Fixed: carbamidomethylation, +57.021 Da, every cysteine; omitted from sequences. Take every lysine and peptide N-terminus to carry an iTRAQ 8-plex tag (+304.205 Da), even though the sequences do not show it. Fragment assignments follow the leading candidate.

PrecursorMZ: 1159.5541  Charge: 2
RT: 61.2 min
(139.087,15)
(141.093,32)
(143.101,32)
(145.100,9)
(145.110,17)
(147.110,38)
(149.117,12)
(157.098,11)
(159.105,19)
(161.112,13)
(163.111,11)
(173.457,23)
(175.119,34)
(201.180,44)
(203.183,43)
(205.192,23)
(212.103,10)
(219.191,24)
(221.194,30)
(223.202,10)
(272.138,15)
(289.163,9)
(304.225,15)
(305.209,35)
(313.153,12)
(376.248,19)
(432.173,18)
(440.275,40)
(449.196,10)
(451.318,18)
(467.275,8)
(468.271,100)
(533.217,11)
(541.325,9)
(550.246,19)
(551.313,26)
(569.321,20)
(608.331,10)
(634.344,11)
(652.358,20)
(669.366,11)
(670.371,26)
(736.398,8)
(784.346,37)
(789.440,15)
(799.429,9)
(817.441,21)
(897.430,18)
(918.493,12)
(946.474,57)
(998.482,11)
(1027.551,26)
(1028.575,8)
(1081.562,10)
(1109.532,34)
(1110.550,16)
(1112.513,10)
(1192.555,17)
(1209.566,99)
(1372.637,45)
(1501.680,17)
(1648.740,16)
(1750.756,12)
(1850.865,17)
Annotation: 175.119 [y1] | 289.163 [y2] | 449.196 [y3] | 550.246 [y4] | 784.346 [y6] | 897.430 [y7] | 998.482 [y8] | 1112.513 [y9] | 1209.566 [y10] | 1372.637 [y11] | 1501.680 [y12] | 1648.740 [y13] | 1850.865 [y15] | 468.271 [b1] | 569.321 [b2] | 670.371 [b3] | 817.441 [b4] | 946.474 [b5] | 1109.532 [b6] | 272.138 [y2-NH3] | 432.173 [y3-NH3] | 533.217 [y4-NH3] | 1192.555 [y10-NH3] | 551.313 [b2-H2O] | 652.358 [b3-H2O] | 799.429 [b4-H2O] | 440.275 [a1] | 541.325 [a2] | 918.493 [a5] | 212.103 [internal PN] | 313.153 [internal PNT]
Rank 1: YTTFEYPNTISFTCNR
Confidence in the match: firm
Mods: only the fixed ones
Bond coverage: 14 of 15
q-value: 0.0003
Protein: Beta-2-glycoprotein 1 (APOH, A0A8D1VIU0)
Residues: 97-112
Order taken from the database: S11-F12

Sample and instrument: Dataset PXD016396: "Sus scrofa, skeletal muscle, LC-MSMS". Sample species: Sus scrofa domesticus. Experimental condition: run type: fraction series; strain: Duroc x Landrace x Large White crossbred; material: longissimus dorsi skeletal muscle; multiplexed diets: control (1.31% lysine), lysine deficiency (0.83% lysine), lysine rescue, pooled reference; fraction: 8. For digestion, trypsin was used. Fragmentation was carried out by HCD, with Orbitrap Fusion as the instrument.